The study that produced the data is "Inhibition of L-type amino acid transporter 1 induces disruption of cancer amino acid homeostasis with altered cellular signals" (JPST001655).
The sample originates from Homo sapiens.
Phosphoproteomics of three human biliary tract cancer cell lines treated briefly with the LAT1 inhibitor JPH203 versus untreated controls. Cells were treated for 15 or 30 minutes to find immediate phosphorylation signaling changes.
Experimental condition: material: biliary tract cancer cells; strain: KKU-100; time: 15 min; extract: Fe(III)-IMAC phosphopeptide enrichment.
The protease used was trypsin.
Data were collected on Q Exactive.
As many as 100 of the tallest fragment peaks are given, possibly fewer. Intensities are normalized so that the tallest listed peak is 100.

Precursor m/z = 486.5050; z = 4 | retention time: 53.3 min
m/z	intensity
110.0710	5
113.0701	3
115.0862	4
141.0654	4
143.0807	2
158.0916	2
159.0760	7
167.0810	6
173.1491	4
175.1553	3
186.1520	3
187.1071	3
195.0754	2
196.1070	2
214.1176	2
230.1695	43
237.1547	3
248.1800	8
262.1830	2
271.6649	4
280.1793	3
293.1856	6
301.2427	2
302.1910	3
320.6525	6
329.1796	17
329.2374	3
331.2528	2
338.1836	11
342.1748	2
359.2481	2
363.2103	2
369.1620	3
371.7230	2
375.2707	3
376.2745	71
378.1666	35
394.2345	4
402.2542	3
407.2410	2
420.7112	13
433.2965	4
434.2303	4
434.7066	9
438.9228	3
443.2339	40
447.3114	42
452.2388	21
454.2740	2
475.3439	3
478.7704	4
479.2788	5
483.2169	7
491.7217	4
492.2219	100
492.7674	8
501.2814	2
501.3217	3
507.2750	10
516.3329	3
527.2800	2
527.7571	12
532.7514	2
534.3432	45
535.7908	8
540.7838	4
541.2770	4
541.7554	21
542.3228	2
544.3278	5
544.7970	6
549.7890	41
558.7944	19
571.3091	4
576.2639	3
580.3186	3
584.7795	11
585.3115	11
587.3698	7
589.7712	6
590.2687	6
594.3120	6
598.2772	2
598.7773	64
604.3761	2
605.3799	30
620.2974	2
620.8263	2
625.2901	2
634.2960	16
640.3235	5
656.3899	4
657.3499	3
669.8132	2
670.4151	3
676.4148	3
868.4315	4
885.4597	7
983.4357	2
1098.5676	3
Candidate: (tmt)-SRS(ph)DIDVNAAASAK(tmt) (50%); alternatively (tmt)-S(ph)RSDIDVNAAASAK(tmt) (45%)
Protein's organism: Homo sapiens; Neutral mass: 1941.991 Da
Fragment assignments for the first candidate: [(492.2219, "b6 2+"), (376.2745, "y1"), (598.7773, "b8 2+"), (534.3432, "y3"), (230.1695, "whole tag"), (447.3114, "y2"), (549.7890, "b8-H3PO4 2+"), (443.2339, "b6-H3PO4 2+"), (378.1666, "b4 2+"), (605.3799, "y4"), (541.7554, "b7 2+"), (329.1796, "b4-H3PO4 2+"), (634.2960, "b9 2+"), (585.3115, "b9-H3PO4 2+"), (434.7066, "b5 2+"), (492.7674, "b7-H3PO4 2+"), (587.3698, "y4-H2O"), (483.2169, "b6-H2O 2+"), (159.0760, "int AS"), (885.4597, "b6-H3PO4"), (320.6525, "b3 2+"), (590.2687, "b8-NH3 2+"), (589.7712, "b8-H2O 2+"), (115.0862, "int AA-CO"), (141.0654, "int AS-H2O"), (271.6649, "b3-H3PO4 2+"), (237.1547, "b2 2+"), (369.1620, "b4-H2O 2+"), (657.3499, "b4-H3PO4"), (676.4148, "y5"), (516.3329, "y3-H2O"), (1098.5676, "b8-H3PO4"), (532.7514, "b7-H2O 2+"), (983.4357, "b6"), (620.8263, "b10-H3PO4 2+"), (542.3228, "b3-H3PO4"), (359.2481, "y1-NH3"), (214.1176, "int VN"), (143.0807, "int AA"), (669.8132, "b10 2+"), (625.2901, "b9-H2O 2+")]